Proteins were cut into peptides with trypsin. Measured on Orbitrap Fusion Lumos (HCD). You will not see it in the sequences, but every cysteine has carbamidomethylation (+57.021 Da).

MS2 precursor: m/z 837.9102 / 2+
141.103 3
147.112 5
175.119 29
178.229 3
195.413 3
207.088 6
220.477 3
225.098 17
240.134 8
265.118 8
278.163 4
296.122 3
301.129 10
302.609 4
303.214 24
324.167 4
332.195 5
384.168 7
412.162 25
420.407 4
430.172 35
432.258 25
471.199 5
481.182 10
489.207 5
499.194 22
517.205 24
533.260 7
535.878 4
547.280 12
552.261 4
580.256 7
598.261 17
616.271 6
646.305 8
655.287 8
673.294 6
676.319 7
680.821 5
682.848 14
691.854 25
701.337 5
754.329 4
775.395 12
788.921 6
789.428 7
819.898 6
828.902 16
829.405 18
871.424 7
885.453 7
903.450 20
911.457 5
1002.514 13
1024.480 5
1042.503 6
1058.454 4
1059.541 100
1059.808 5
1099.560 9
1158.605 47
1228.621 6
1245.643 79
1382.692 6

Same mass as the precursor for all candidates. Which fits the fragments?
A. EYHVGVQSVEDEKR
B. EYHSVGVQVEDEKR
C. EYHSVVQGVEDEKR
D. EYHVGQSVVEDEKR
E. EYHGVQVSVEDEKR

(B)

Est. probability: 99%
Fragment ions: 1059.541 -> y9, 1245.643 -> y11, 1158.605 -> y10, 430.172 -> b3, 175.119 -> y1, 691.854 -> y12 2+, 412.162 -> b3-H2O, 432.258 -> y3, 303.214 -> y2, 517.205 -> b4, 499.194 -> b4-H2O, 903.450 -> y7, 829.405 -> parent-NH3 2+, 598.261 -> b5-H2O, 225.098 -> int(HS), 828.902 -> parent-H2O 2+, 682.848 -> y12-H2O 2+, 1002.514 -> y8, 547.280 -> y4, 775.395 -> y6, 301.129 -> int(YH), 265.118 -> a2, 655.287 -> b6-H2O, 676.319 -> y5, 885.453 -> y7-H2O, 1042.503 -> y9-NH3, 673.294 -> b6, 1382.692 -> y12, 207.088 -> int(HS-H2O), 616.271 -> b5, 1228.621 -> y11-NH3, 489.207 -> a4, 324.167 -> int(HSV)